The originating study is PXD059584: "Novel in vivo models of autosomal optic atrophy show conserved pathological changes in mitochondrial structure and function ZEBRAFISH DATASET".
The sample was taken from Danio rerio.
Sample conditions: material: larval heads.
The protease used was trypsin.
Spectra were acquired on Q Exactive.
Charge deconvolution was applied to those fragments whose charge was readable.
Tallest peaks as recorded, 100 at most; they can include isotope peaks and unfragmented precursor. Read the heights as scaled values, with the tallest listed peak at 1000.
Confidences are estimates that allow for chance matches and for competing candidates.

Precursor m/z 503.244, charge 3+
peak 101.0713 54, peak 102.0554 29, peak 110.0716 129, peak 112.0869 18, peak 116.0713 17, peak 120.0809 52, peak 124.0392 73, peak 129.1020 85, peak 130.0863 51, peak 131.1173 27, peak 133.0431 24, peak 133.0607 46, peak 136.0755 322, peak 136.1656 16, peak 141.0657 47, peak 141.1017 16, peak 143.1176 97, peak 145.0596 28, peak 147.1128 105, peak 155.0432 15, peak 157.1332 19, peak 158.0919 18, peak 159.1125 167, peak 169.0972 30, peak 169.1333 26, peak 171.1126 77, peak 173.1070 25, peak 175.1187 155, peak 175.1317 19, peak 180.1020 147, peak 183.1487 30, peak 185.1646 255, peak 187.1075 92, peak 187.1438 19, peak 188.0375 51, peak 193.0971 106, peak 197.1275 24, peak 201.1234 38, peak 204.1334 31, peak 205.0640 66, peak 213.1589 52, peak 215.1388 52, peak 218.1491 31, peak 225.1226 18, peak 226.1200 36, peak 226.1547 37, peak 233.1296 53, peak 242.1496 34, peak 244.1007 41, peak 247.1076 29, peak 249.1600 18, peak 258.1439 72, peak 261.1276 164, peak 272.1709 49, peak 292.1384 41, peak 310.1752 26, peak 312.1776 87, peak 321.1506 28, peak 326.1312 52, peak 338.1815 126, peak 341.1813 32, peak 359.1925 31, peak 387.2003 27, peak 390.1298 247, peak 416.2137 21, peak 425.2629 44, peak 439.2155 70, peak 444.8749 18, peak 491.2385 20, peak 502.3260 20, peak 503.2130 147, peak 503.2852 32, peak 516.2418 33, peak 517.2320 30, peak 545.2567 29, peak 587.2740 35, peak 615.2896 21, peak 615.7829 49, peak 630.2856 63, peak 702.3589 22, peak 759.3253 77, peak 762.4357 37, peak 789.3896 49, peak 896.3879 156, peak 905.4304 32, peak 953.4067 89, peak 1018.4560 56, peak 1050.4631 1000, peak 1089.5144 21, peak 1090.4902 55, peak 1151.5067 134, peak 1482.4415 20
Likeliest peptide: VSGLTPGHEYEYR 99%
Matched intensity: 48% | Cleavages seen: 9 of 12 | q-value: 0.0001 | From protein: Titin isoform X1 (ttn.2, A0AC58GHF7) | Location: 20415-20427 | Order not fixed by the main ion series: V1-S2, G3-L4, Y10-E11
Ion assignments:
102.0554  imm. E
110.0716  imm. H
112.0869  imm. R-NH3
136.0755  imm. Y
143.1176  int. GL-CO
145.0596  int. SG
158.0919  y1-NH3
159.1125  a2
169.0972  b2-H2O
171.1126  int. GL
175.1187  y1
187.1075  b2
187.1438  int. LT-CO
197.1275  int. LT-H2O
215.1388  int. LT
226.1200  b3-H2O
258.1439  int. SGL
292.1384  int. PGH
338.1815  y2
359.1925  int. SGLT
630.2856  y4
759.3253  y5
896.3879  y6
953.4067  y7
1050.4631  y8
1151.5067  y9